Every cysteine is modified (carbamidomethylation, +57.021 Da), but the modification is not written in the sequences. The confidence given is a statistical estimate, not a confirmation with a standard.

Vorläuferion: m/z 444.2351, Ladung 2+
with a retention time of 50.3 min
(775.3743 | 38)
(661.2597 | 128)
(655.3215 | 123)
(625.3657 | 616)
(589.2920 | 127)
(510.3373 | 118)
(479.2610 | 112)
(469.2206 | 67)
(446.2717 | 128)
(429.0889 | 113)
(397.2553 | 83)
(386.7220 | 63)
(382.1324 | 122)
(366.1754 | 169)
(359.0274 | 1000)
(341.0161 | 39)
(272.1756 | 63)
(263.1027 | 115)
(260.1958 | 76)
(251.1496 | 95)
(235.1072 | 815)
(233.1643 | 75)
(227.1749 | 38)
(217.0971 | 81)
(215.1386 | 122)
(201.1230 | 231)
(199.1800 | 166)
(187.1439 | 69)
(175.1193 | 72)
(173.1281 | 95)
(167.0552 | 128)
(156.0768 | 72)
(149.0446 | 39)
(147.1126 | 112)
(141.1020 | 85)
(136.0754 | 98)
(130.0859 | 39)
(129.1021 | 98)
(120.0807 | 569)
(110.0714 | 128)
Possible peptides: {"DFDLHLK": "99%"}
Cleavages seen: 6 of 6
From protein: Neuroblast differentiation-associated protein AHNAK (AHNAK, Q09666)
Species: Homo sapiens
Measured neutral mass: 886.456 Da
Residues whose order the peaks leave open: none
Fragment matches: 110.0714: immonium H, 120.0807: immonium F, 129.1021: y1-H2O, 130.0859: y1-NH3, 147.1126: y1, 235.1072: a2, 251.1496: int LH, 260.1958: y2, 263.1027: b2, 366.1754: int DLH, 386.7220: y6^2, 397.2553: y3, 479.2610: int DLHL, 510.3373: y4, 625.3657: y5

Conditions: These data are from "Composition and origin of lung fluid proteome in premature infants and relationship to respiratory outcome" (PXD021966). The analysed material came from Homo sapiens. Experimental condition: material: tracheal aspirate; clinical group: intubated premature infant with lung injury. Proteins were subjected to digestion with trypsin. The fragmentation method was HCD, and the measurements were made on Q Exactive.